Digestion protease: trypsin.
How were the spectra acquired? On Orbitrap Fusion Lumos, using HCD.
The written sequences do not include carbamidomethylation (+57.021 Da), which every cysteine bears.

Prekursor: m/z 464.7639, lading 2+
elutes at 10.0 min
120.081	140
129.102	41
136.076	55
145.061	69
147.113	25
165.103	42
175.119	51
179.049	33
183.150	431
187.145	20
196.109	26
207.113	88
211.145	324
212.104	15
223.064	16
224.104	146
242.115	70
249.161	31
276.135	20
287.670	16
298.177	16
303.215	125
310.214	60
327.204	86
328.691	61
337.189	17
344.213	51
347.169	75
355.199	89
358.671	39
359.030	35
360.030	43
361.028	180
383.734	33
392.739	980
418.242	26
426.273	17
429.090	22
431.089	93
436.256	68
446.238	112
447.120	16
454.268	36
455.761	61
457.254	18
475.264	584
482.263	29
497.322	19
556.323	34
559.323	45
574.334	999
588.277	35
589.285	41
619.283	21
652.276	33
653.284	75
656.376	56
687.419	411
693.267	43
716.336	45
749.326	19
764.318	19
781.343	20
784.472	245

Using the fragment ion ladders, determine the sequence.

From precursor m/z 464.7639 and charge 2+, the neutral mass comes to 927.513 Da.

Starting from water plus a proton (19.018), the y series reads from the C-terminus:
y1 147.113: +128.095 = K
y2 303.215: +156.102 = R
y3 418.242: +115.027 = D
y4 475.264: +57.022 = G
y5 574.334: +99.070 = V
y6 687.419: +113.085 = L/I
y7 784.472: +97.053 = P
How far from the last y ion to MH+? 144.05 = possibly G + S (order not shown)

Series: b; read from: N-terminus; start: a proton (1.007):
b2 145.061: +144.054 = possibly G + S (order not shown)
b3 242.115: +97.054 = P
b4 355.199: +113.084 = L/I
b5 454.268: +99.069 = V

Sequence with mass gaps: <gap 144.054>PLVGDRK. Each L may be isoleucine.

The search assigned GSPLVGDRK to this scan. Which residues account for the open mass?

- GS: calculated 144.053, observed 144.054
The whole peptide comes to 927.514 Da, against 927.513 measured.

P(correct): 99%
Annotated peaks: y1 at 147.113 | y2 at 303.215 | y3 at 418.242 | y4 at 475.264 | y5 at 574.334 | y5(2+) at 287.670 | y6 at 687.419 | y6(2+) at 344.213 | y7 at 784.472 | y7(2+) at 392.739 | y8(2+) at 436.256 | b2 at 145.061 | b3 at 242.115 | b4 at 355.199 | b5 at 454.268 | y1-H2O at 129.102 | y4-H2O at 457.254 | y5-H2O at 556.323 | y7-H2O(2+) at 383.734 | b3-H2O at 224.104 | b4-H2O at 337.189 | a4 at 327.204 | a5 at 426.273 | precursor-H2O(2+) at 455.761 | PL-CO internal at 183.150 | PL internal at 211.145 | SPL internal at 298.177 | PLV internal at 310.214 | PLVGD internal at 482.263